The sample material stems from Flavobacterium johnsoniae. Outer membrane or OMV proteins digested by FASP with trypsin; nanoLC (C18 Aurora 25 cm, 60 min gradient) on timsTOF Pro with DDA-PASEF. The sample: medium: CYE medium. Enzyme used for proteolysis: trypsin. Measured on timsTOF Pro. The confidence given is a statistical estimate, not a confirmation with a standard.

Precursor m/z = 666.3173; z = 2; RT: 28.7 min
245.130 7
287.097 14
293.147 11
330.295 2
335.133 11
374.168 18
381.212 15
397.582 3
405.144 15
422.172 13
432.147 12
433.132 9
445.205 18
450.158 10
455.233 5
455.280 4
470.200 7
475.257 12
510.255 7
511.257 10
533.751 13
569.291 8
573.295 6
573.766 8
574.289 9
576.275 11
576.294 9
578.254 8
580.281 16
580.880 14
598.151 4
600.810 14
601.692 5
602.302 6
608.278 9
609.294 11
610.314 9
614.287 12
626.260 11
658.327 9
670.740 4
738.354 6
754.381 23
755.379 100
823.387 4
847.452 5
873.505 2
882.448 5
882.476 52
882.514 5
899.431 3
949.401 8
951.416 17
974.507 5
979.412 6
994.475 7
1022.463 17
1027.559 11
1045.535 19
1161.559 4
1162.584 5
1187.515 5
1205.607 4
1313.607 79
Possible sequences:
#1 NGDYKPFEAYK [0.99]
Mods: none
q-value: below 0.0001
Protein: Ribonucleoside-triphosphate reductase class III catalytic subunit (SAMN05444388_11233, A0A1M5TTG1)
Organism: Flavobacterium johnsoniae
Precursor neutral mass: 1330.620 Da
Stretches of unproven order: G2-D3, P6-F7, Y10-K11
Peak labels: 287.097 b3, 293.147 y2-NH3, 374.168 int. PFE, 381.212 y3, 432.147 b4-H2O, 433.132 b4-NH3, 445.205 int. PFEA, 450.158 b4, 510.255 y4, 578.254 b5, 609.294 y10++, 754.381 y6, 882.476 y7, 951.416 b8, 1022.463 b9, 1045.535 y8